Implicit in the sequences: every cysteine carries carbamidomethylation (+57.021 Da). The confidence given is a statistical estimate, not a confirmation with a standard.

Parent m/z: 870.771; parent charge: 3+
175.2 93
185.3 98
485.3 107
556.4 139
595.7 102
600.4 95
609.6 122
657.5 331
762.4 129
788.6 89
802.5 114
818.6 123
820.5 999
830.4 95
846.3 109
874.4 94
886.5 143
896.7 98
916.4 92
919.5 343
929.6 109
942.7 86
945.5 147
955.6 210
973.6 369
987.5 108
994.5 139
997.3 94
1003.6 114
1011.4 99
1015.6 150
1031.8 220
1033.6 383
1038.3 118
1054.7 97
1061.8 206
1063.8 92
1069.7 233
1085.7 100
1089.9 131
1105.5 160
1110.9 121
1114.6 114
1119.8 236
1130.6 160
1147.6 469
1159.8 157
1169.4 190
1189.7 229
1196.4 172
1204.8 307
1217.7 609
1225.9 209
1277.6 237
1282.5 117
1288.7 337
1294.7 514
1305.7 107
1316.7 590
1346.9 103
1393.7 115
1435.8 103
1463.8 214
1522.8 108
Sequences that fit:
1. TTGILDRESPFVFNNVYTAYFR 99%
Elemental formula: C121H176N30O35
Calculated mass: 2609.2914 Da
Share of listed intensity explained: 61%
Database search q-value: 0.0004
Protein match: Cadherin-13 (CDH13, A0A6J0UAB1)
Protein's organism: Pogona vitticeps
Observed mass: 2609.291 Da
Peak assignments:
175.2,y1
485.3,y3
556.4,y4
657.5,y5
820.5,y6
919.5,y7
1033.6,y8
1147.6,y9
1294.7,y10
1393.7,y11
1119.8,y18++
1204.8,y20++
886.5,b8
973.6,b9
1217.7,b11
609.6,b11++
1316.7,b12
1463.8,b13
846.3,b15++
1063.8,b19++
802.5,y6-H2O
1015.6,y8-H2O
1130.6,y9-NH3
1277.6,y10-NH3
1522.8,y12-H2O
955.6,b9-H2O
600.4,b11-H2O++
945.5,a9

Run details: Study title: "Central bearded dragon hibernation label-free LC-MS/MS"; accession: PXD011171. Species: Pogona vitticeps. The proteins were cleaved with trypsin. The peptides were measured on Orbitrap Fusion Lumos. The fragment scans are low resolution (about ±0.5 m/z).